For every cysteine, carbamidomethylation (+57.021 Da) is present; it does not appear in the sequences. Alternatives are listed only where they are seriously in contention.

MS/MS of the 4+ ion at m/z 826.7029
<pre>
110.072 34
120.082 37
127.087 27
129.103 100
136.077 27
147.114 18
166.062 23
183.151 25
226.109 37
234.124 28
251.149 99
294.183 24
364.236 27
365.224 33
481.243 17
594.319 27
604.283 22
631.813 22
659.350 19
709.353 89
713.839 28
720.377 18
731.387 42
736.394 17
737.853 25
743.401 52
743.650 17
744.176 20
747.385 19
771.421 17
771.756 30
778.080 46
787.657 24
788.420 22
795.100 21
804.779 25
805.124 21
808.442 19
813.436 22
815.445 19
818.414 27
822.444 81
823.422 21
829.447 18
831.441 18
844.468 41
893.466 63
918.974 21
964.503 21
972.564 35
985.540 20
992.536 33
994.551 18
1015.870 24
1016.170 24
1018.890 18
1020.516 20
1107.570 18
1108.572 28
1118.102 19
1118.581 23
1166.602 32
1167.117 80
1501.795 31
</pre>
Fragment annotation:
m/z 147.114: y1+
m/z 294.183: y2+
m/z 365.224: y3+
m/z 709.353: y7+
m/z 822.444: y8+
m/z 893.466: y9+
m/z 992.536: y10+
m/z 1107.570: y11+
m/z 659.350: y13++
m/z 1501.795: y15+
m/z 815.445: y16++
m/z 1118.102: y21++
m/z 1166.602: y22++
m/z 778.080: y22+++
m/z 251.149: b2+
m/z 364.236: b3+
m/z 594.319: b5+
m/z 731.387: b6+
m/z 844.468: b7+
m/z 972.564: b8+
m/z 788.420: b13++
m/z 771.421: b20+++
m/z 129.103: y1-H2O+
m/z 829.447: b14-NH3++
m/z 985.540: b17-NH3++
m/z 481.243: internal HLTE
m/z 110.072: H immonium
m/z 120.082: F immonium
m/z 771.756: b20+++ isotope
ID: LHLTEHLKPPFFDVKPSPLDVALGESAAFK - 99%
Chemical formula: C156H239N37O42
Calculated mass: 3302.7703 Da
Intensity explained: 55%
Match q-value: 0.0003
Protein's organism: Pogona vitticeps
Neutral mass: 3302.782 Da
Order not fixed by the main ion series: L1-H2, T4-E5, P10-D13, P16-S17, P18-L19, G24-A27

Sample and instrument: Species in the dataset: Anolis carolinensis and Pogona vitticeps. Conditions of this sample: material: back skin. The digestion used trypsin. Spectra were acquired by HCD fragmentation; the instrument was Orbitrap Exploris 480.